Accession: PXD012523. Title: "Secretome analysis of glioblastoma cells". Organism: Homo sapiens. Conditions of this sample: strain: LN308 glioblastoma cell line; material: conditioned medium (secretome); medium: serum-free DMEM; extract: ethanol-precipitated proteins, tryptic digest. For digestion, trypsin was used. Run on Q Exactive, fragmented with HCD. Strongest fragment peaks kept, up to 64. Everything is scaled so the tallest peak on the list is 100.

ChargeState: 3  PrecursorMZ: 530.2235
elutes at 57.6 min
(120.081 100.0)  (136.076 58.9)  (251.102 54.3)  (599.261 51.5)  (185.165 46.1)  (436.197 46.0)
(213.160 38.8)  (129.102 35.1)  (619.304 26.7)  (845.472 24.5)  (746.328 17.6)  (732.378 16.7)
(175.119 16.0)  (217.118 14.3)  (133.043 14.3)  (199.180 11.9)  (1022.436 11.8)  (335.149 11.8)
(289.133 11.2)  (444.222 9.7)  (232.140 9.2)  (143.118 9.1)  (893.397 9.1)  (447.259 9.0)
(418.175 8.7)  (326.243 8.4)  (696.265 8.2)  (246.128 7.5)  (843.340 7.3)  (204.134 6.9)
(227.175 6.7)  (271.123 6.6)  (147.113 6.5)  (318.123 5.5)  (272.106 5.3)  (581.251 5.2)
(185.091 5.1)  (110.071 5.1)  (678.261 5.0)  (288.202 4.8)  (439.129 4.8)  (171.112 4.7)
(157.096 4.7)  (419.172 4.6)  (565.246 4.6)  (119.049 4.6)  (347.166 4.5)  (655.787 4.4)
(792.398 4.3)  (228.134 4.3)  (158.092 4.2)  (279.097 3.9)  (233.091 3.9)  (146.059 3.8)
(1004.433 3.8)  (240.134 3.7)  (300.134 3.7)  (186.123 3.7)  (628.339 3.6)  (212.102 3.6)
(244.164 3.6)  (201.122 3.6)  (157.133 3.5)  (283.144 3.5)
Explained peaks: 175.12 (y1) | 335.15 (y2) | 436.20 (y3) | 599.26 (y4) | 300.13 (y4++) | 746.33 (y5) | 893.40 (y6) | 1022.44 (y7) | 655.79 (y9++) | 279.10 (b2) | 439.13 (b3) | 696.27 (b5) | 843.34 (b6) | 158.09 (y1-NH3) | 318.12 (y2-NH3) | 419.17 (y3-NH3) | 581.25 (y4-H2O) | 1004.43 (y7-H2O) | 678.26 (b5-H2O) | 251.10 (a2) | 289.13 (internal C[+57.0215]K) | 418.18 (internal C[+57.0215]KE) | 565.25 (internal C[+57.0215]KEF) | 120.08 (immonium F) | 133.04 (immonium C(cam)) | 136.08 (immonium Y)
Peptide candidates: {"DYC[+57.0215]KEFFYTC[+57.0215]R": "99%"}
Modified residues: carbamidomethylation on C3 and carbamidomethylation on C10
Precursor error: +0.0 ppm
Bond coverage: 9 of 10
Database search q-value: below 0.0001
From protein: Hedgehog-interacting protein (HHIP, Q96QV1)
Taxon: Homo sapiens
Measured neutral mass: 1587.649 Da
Residues whose order the peaks leave open: D1-Y2